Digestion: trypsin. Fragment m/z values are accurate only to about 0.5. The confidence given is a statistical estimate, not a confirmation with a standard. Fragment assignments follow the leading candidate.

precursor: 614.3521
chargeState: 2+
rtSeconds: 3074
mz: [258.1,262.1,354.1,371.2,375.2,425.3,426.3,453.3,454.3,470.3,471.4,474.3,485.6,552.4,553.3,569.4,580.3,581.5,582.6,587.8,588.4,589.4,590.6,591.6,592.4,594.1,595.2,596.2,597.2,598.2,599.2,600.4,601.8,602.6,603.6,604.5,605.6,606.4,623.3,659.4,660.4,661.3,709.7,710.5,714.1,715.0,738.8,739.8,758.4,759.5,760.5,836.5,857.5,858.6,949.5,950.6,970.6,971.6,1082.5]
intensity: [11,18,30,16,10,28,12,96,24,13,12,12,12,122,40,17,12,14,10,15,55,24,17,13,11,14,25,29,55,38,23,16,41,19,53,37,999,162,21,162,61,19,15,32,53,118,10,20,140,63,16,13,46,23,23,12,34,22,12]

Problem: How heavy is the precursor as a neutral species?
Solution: 1226.690 Da. Working: subtract the proton mass 1.00728 from the m/z, then multiply by 2.

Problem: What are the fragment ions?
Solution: 354.1 is b3-NH3, 453.3 is b4-NH3, 454.3 is b4-NH3+i, 552.4 is b5-NH3, 553.3 is b5-NH3+i, 588.4 is y5, 589.4 is y5+i, 605.6 is precursor-H2O^2, 623.3 is b6-NH3, 659.4 is y6, 660.4 is y6+i, 758.4 is y7, 759.5 is y7+i, 857.5 is y8, 858.6 is y8+i, 949.5 is b9-NH3, 950.6 is b9-NH3+i, 970.6 is y9, 971.6 is y9+i

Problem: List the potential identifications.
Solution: QEIVVANVIDK (0.99)

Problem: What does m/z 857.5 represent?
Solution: Identity of m/z 857.5: y8 - the last 8 residues (VVANVIDK), charge 1+.